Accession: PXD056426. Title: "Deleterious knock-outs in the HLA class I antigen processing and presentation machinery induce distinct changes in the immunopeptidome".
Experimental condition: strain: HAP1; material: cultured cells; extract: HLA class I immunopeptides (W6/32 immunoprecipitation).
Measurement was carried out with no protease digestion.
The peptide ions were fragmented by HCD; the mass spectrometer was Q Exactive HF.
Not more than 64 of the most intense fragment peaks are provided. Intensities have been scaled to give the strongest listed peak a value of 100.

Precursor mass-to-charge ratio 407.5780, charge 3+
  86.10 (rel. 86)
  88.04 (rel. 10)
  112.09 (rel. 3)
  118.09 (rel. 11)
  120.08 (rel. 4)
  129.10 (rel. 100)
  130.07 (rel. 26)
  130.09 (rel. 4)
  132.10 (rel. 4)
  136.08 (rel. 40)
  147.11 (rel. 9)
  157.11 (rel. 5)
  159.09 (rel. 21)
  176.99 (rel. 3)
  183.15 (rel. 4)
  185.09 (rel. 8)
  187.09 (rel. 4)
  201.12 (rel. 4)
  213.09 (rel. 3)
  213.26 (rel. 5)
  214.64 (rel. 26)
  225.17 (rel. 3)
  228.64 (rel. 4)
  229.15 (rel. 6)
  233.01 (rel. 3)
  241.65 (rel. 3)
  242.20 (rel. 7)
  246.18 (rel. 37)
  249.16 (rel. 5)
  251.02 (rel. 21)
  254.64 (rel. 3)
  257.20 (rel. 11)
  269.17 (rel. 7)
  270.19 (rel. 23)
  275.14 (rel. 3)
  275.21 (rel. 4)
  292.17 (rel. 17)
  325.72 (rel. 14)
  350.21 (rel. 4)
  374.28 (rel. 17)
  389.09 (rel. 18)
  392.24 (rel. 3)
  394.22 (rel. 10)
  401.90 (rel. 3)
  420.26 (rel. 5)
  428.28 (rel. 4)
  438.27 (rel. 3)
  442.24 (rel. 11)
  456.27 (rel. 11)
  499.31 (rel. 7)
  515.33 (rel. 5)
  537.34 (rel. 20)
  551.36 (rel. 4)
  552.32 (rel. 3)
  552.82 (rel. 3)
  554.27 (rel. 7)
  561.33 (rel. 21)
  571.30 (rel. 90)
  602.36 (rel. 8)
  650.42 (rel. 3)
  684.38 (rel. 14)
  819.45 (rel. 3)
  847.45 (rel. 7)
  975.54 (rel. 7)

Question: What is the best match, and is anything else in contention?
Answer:
1) RLWDLYKKV: 0.99

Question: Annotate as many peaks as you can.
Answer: 86.10 is imm. L/I; 88.04 is imm. D; 112.09 is imm. R-NH3; 118.09 is y1; 136.08 is imm. Y; 159.09 is imm. W; 228.64 is b3++; 229.15 is y2-NH3; 242.20 is a2; 246.18 is y2; 257.20 is internal KK; 269.17 is y4++; 270.19 is b2; 292.17 is internal YK; 325.72 is y5++; 374.28 is y3; 401.90 is precursor-NH3+++; 420.26 is internal YKK; 428.28 is a3; 456.27 is b3; 537.34 is y4; 552.32 is b8++; 552.82 is b8++ isotope; 554.27 is b4-NH3; 571.30 is b4; 650.42 is y5; 684.38 is b5; 819.45 is a6; 847.45 is b6; 975.54 is b7

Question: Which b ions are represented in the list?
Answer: b2, b3, b4, b5, b6, b7 and b8.